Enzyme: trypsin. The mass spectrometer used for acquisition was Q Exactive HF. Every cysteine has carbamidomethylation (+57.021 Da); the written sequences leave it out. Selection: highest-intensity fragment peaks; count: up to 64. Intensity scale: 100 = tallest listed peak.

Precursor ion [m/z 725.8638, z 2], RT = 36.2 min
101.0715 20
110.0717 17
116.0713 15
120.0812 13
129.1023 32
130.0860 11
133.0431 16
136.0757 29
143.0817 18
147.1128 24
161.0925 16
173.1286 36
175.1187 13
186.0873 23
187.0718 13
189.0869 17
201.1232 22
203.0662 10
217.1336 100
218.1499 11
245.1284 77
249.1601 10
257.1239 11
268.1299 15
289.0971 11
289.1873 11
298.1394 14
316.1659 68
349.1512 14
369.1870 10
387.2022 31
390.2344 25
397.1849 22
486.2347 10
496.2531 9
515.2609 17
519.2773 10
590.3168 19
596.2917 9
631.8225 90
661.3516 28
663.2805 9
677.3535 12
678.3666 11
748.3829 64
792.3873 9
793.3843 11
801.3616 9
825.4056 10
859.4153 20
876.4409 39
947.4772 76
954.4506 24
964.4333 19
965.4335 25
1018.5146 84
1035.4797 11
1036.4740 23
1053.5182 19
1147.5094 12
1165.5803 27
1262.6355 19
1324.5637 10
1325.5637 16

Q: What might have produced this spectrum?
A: STPFAAQSAAETAAK [99%]

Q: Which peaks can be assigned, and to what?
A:
147.11  y1+
218.15  y2+
289.19  y3+
390.23  y4+
519.28  y5+
590.32  y6+
661.35  y7+
748.38  y8+
876.44  y9+
947.48  y10+
1018.51  y11+
1165.58  y12+
1262.64  y13+
631.82  y13++
189.09  b2+
129.10  y1-H2O+
130.09  y1-NH3+
201.12  y2-NH3+
859.42  y9-NH3+
268.13  b3-H2O+
486.23  b5-H2O+
161.09  a2+
143.08  internal-AA
217.13  internal-PF-CO
245.13  internal-PF
316.17  internal-PFA
387.20  internal-PFAA
515.26  internal-PFAAQ
101.07  Imm-Q
120.08  Imm-F

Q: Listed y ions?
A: y1, y2, y3, y4, y5, y6, y7, y8, y9, y10, y11, y12 and y13.